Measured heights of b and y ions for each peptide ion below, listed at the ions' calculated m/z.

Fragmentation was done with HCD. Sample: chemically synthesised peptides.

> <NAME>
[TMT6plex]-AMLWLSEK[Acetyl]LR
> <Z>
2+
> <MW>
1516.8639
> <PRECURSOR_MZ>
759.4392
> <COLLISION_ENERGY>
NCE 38
#Product m/z;Relative intensity;label
175.119;100;y1
288.203;11;y2
301.207;96;b1
432.248;90;b2
458.309;39;y3
545.332;75;b3
587.351;6;y4
674.383;26;y5
731.411;43;b4
787.467;25;y6
844.495;19;b5
931.527;9;b6
973.547;30;y7
1060.570;11;b7
1086.631;12;y8
1217.671;13;y9

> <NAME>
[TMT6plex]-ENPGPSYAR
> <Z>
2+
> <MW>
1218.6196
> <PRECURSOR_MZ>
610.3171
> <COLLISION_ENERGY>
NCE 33
#Product m/z;Relative intensity;label
175.119;59;y1
246.156;8;y2
359.213;66;b1
473.256;100;b2
570.308;6;b3
593.304;16;y5
627.330;56;b4
650.326;9;y6
747.378;82;y7
811.415;34;b6
861.421;57;y8
974.478;23;b7
1045.515;34;b8

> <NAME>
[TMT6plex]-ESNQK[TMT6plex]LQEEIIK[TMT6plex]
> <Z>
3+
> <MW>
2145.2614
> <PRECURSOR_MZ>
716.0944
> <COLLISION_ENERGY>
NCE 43
#Product m/z;Relative intensity;label
359.213;50;b1
376.276;100;y1
446.245;22;b2
489.360;47;y2
523.306;34;b5(2+)
560.288;25;b3
579.848;14;b6(2+)
602.444;19;y3
643.877;19;b7(2+)
688.346;29;b4
708.398;18;b8(2+)
729.968;1;y8(2+)
731.486;9;y4
772.920;21;b9(2+)
829.462;4;b10(2+)
860.529;10;y5
988.588;6;y6
1045.604;3;b5
1101.672;4;y7
1158.688;2;b6